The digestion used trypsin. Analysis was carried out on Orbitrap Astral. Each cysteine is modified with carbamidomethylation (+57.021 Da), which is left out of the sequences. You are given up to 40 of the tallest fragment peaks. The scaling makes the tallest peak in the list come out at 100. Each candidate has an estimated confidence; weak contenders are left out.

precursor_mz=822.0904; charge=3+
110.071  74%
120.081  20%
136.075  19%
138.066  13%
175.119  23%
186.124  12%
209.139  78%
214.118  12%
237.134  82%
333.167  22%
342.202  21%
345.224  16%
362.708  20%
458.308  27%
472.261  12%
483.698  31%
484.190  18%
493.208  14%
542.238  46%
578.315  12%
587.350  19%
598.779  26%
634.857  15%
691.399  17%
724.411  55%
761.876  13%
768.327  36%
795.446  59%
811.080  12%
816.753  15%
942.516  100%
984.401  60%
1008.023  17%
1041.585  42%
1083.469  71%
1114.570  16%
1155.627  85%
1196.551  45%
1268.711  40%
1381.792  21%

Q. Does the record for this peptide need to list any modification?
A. None.

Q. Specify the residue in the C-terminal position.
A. R = arginine.

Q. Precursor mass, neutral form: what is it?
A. 2463.249 Da. Working: subtract the proton mass 1.00728 from the m/z, then multiply by 3.

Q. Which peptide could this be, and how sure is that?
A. HVNTNSDSEVLLNVFAHELAVR [99%]

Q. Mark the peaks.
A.
110.071 → immonium H
120.081 → immonium F
175.119 → y1
186.124 → VN-CO internal
209.139 → a2
214.118 → VN internal
237.134 → b2
333.167 → b3-H2O
342.202 → EVL internal
345.224 → y3
362.708 → y6 2+
458.308 → y4
483.698 → b9-H2O 2+
484.190 → b9-NH3 2+
542.238 → b10 2+
578.315 → y10 2+
587.350 → y5
598.779 → b11 2+
634.857 → y11 2+
691.399 → y12 2+
724.411 → y6
761.876 → b14 2+
768.327 → b7
795.446 → y7
942.516 → y8
984.401 → b9
1041.585 → y9
1083.469 → b10
1114.570 → y20 2+
1155.627 → y10
1196.551 → b11
1268.711 → y11
1381.792 → y12